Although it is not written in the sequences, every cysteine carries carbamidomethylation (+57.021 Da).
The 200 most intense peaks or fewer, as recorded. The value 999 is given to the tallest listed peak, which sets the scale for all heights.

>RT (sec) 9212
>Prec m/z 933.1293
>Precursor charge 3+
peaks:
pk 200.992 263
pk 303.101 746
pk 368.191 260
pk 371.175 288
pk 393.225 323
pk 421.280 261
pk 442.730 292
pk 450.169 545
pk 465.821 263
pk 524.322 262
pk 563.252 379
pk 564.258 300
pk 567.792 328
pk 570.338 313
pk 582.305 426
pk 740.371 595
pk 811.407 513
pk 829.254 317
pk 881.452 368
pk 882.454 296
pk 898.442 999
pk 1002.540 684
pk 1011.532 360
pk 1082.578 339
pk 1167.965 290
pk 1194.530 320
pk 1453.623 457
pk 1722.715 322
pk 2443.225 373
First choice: YLYDQLATFCPIVMALSAASPFYR 90%
Mods: only the fixed ones | Elemental formula: C131H193N29O35S2 | Monoisotopic mass: 2796.3655 Da | Mass error: +0.2 ppm | Bonds covered: 6 of 23 | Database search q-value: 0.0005 | Protein's organism: Dicentrarchus labrax | Measured neutral mass: 2796.366 Da
Annotated peaks: y8 (898.442) | y6 (740.371) | y7 (811.407) | y4 (582.305) | y9 (1011.532) | y10 (1082.578) | int. CPI (371.175)

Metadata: In terms of species, the sample is from Dicentrarchus labrax. Proteins were cut into peptides with trypsin. The instrument was Q Exactive.